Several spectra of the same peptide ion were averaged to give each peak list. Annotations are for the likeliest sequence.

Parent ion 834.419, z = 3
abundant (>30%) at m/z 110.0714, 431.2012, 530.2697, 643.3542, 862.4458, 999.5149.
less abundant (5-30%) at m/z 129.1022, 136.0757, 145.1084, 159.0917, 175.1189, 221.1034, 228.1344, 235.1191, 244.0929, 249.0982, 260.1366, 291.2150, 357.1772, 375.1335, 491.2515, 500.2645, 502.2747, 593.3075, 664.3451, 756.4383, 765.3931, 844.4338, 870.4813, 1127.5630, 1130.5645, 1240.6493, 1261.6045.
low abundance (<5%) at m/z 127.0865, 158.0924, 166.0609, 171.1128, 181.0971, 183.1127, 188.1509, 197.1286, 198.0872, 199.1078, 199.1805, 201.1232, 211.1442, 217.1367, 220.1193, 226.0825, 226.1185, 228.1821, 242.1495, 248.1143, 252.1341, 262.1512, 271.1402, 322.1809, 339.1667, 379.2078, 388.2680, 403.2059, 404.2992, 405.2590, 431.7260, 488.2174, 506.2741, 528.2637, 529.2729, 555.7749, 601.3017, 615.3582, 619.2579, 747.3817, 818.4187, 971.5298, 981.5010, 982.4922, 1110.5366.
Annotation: y1+ +R = 175.1189, y2+ +S = 262.1512, y4+ +ML = 506.2741, y5+ +S = 593.3075, y6+ +A = 664.3451, y7+ +T = 765.3931, y8+ +P = 862.4458, y8++ = 431.7260, y10+ +QH = 1127.5630, y11+ +I = 1240.6493, b1+ +(itraq4)-D = 260.1366, b3+ +GN = 431.2012, b4+ +V = 530.2697, b5+ +L = 643.3542, b6+ +L = 756.4383, b7+ +N = 870.4813, b8+ +E = 999.5149, b9+ +M = 1130.5645, b10+ +M = 1261.6045, y1-NH3+ = 158.0924, y7-H2O+ = 747.3817, y8-H2O+ = 844.4338, y9-H2O++ = 491.2515, y10-NH3+ = 1110.5366, y10-NH3++ = 555.7749, b8-NH3+ = 982.4922, a3+ = 403.2059, a4+ = 502.2747, a5+ = 615.3582, a8+ = 971.5298, internal-PT-CO = 171.1128, internal-PT-H2O = 181.0971, internal-LS-H2O = 183.1127, internal-PT = 199.1078, internal-LS = 201.1232, internal-NE-H2O = 226.0825, internal-LN = 228.1344, internal-HP = 235.1191, internal-IQ = 242.1495, internal-NE = 244.0929, internal-GNV = 271.1402, internal-LNE-H2O = 339.1667, internal-LNE = 357.1772, internal-NEM = 375.1335, internal-IQH = 379.2078, internal-LNEM = 488.2174, internal-PTASML = 601.3017, imm. H = 110.0714, cleaved tag = 145.1084
Best match: (itraq4)-DGNVLLNEMMIQHPTASMLSR - 0.99
Modifications: an iTRAQ 4-plex tag on the N-terminus | Molecular formula: C102[13C]3H177N30[15N]O33S3 | Backbone bonds with an ion: 17 of 20

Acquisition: Sample origin: Plasmodium falciparum. Fragmentation technique: HCD.